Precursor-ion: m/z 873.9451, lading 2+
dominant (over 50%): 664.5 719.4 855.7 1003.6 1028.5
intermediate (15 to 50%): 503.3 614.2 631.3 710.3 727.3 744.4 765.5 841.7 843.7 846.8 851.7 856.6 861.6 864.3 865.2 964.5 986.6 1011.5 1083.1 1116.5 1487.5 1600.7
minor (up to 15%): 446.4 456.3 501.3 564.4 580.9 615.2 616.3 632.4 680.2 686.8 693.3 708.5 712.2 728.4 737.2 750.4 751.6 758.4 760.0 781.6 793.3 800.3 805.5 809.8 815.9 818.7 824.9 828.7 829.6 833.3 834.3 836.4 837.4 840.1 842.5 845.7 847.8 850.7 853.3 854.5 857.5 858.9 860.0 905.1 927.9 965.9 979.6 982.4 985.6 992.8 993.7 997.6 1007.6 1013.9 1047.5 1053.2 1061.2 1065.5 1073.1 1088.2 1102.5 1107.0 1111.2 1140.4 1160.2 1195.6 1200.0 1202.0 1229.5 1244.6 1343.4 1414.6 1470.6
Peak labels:
y6	719.4
y9	1003.6
b10	1028.5
y10	1116.5
b7-NH3	727.3
b10-NH3	1011.5
y9-NH3	986.6
b14	1487.5
b7	744.4
b6-NH3 or y5-H2O	614.2
y4	503.3
b6	631.3
b15	1600.7
y9-H2O	985.6
y11	1229.5
y14++	781.6
b12	1244.6
b7-NH3 iso1	728.4
y3	446.4
b5-NH3	501.3
Peptide candidates:
#1 ANM[Oxidation]ANLIQGVSEGWIK (prob. 0.99)
Molecular formula: C76H123N21O24S | Theoretical neutral mass: 1745.8771 Da | Error: -0.8 ppm | Explained intensity: 38% | Bond coverage: 9 of 15

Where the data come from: Species in the dataset: Bathymodiolus thermophilus and Bathymodiolus azoricus. Sample details: material: gill tissue. Protease used: trypsin. MS2 resolution: low (0.5 m/z tolerance).